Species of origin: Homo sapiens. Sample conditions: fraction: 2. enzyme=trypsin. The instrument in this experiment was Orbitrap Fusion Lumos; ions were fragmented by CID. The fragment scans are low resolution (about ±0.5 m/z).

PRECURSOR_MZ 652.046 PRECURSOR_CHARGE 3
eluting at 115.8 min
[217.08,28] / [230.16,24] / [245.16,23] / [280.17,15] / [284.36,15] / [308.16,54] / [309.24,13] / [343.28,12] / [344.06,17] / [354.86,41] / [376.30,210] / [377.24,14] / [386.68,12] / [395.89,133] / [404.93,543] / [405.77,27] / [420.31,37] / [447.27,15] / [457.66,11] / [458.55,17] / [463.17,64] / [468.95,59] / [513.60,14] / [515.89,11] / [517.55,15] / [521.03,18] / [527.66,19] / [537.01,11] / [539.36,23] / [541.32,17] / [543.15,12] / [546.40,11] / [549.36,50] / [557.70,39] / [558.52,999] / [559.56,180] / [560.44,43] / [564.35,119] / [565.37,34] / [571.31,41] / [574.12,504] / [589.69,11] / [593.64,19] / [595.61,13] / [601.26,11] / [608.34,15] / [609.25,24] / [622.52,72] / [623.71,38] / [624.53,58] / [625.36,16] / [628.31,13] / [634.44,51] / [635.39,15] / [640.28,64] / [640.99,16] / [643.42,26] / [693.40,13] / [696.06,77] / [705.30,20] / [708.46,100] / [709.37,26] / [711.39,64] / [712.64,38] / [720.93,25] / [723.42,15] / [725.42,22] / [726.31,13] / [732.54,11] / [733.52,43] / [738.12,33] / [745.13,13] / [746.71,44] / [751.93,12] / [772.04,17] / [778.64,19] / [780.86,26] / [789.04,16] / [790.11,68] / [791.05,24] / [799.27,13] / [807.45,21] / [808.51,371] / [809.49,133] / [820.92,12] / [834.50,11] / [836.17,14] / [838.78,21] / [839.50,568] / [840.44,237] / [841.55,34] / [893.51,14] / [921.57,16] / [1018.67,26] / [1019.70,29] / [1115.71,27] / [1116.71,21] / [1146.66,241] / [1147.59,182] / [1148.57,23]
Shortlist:
- [TMT6plex]-HDIIMPPLPFTSK[TMT6plex]: near certain, 99%
Chemical formula: C86[13C]8H150N18[15N]2O22S; Theoretical neutral mass: 1953.1163 Da; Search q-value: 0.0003; From protein: HAUS augmin-like complex subunit 2 (HAUS2, Q9NVX0); Location: 214-226; Protein's organism: Homo sapiens
Peak labels: 558.52: y8²⁺; 839.50: b5; 404.93: y5²⁺; 574.12: b8²⁺; 808.51: y5; 1146.66: b8; 840.44: b5 isotope; 376.30: y1; 1147.59: b8 isotope; 809.49: y5 isotope; 395.89: y5-H2O²⁺; 564.35: y3; 708.46: b4; 696.06: b10²⁺; 622.52: b9²⁺; 790.11: b12²⁺; 711.39: y4; 468.95: b6²⁺; 354.86: b4²⁺; 420.31: b5²⁺; 565.37: y3 isotope; 1115.71: y8; 709.37: b4 isotope; 1018.67: y7; 1116.71: y8 isotope; 377.24: y1 isotope